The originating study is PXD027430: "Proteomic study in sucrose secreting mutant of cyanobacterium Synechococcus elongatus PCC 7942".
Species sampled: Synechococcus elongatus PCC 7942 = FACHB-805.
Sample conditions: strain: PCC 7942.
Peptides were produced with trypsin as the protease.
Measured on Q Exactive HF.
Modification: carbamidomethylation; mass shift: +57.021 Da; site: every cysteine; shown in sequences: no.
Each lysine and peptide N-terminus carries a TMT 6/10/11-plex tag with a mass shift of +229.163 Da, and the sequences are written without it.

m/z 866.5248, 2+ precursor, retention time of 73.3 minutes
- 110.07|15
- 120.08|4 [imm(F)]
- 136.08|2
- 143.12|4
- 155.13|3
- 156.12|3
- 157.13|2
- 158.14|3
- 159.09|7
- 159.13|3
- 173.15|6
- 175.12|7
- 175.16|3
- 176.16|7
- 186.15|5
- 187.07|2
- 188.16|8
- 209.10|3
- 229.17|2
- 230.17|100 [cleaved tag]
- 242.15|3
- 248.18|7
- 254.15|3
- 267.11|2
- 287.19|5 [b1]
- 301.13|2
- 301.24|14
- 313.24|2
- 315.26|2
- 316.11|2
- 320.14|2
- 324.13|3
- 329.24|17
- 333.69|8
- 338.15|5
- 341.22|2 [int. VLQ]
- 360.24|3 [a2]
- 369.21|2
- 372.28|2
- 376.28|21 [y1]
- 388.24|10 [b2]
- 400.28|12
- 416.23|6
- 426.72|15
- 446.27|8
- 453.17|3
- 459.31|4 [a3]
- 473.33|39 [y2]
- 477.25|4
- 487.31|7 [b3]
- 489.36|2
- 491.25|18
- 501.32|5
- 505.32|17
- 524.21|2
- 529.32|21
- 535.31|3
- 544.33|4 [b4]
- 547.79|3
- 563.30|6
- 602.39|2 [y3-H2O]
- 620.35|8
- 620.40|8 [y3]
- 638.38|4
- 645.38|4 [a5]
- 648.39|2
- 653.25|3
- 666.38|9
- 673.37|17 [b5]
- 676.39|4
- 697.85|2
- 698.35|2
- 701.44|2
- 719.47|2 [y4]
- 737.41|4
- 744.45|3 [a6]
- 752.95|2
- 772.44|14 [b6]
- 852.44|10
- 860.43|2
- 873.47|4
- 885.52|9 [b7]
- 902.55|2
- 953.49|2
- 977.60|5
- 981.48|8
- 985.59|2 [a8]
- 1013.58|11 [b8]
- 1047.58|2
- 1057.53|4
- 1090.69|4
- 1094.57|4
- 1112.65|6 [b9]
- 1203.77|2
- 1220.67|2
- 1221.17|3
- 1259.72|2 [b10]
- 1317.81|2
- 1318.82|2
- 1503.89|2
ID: GTVGEVLQVFPK [99%]
Elemental formula: C75[13C]8H136N16[15N]2O21
Precursor error: +0.8 ppm
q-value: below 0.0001
From protein: Large ribosomal subunit protein uL24 (rplX, Q31L18)
Probably mixed in: VAEHADEIWNLLKDEK, 3+, precursor 866.49. Ions: 400.28 [b2] | 505.32 [y2] | 529.32 [b3] | 620.35 [y3] | 666.38 [b4] | 737.41 [b5] | 852.44 [b6] | 977.60 [y4] | 981.48 [b7] | 1090.69 [y5] | 1094.57 [b8] | 1203.77 [y6] | 1317.81 [y7] | 1503.89 [y8]